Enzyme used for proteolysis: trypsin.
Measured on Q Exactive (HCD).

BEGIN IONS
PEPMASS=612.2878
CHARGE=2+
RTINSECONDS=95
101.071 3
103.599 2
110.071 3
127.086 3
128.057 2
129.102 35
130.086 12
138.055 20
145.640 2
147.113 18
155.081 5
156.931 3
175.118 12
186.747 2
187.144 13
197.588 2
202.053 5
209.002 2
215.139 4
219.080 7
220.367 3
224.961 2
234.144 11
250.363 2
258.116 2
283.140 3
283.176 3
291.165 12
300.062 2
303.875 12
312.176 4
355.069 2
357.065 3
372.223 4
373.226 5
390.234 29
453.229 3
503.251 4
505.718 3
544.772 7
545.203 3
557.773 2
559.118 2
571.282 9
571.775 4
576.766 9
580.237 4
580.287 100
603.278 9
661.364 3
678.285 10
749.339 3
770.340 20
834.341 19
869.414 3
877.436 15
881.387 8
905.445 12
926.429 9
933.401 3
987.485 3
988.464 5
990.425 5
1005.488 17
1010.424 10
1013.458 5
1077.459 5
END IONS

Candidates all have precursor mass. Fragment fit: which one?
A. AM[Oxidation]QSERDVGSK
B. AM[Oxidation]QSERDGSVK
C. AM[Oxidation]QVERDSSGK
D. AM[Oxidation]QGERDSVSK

A fits best. Series b and y, matched ions: 14 for A, 10 for B, 9 for C and 9 for D.

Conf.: confident, 99%
Peak assignments: 147.113 is y1, 234.144 is y2, 291.165 is y3, 390.234 is y4, 661.364 is y6, 877.436 is y8, 1005.488 is y9, 503.251 is y9^2+, 576.766 is y10^2+, 219.080 is b2, 834.341 is b7, 933.401 is b8, 990.425 is b9, 1077.459 is b10, 129.102 is y1-H2O, 130.086 is y1-NH3, 372.223 is y4-H2O, 987.485 is y9-H2O, 988.464 is y9-NH3, 544.772 is y10-CH4SO^2+, 155.081 is b2-CH4SO, 283.140 is b3-CH4SO, 545.203 is b5-H2O, 770.340 is b7-CH4SO, 869.414 is b8-CH4SO, 926.429 is b9-CH4SO, 1013.458 is b10-CH4SO, 580.287 is p-CH4SO^2+, 603.278 is p-H2O^2+, 101.071 is imm. Q